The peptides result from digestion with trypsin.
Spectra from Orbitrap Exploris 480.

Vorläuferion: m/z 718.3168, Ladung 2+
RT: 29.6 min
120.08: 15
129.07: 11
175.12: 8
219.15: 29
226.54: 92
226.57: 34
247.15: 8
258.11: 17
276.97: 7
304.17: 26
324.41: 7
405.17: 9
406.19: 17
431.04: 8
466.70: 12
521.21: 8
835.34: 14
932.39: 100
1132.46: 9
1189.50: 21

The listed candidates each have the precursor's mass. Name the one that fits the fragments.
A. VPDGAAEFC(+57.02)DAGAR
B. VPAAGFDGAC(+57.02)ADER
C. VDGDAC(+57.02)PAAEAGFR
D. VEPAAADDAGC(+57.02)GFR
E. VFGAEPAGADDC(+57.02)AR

Option E, VFGAEPAGADDC(+57.02)AR.

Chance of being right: 99%
Fragment ions:
- 175.12: y1
- 406.19: y3
- 521.21: y4
- 835.34: y8
- 932.39: y9
- 466.70: y9^2+
- 1132.46: y11
- 1189.50: y12
- 247.15: b2
- 304.17: b3
- 219.15: a2
- 129.07: internal GA
- 258.11: internal GAE
- 405.17: internal FGAE
- 120.08: F immonium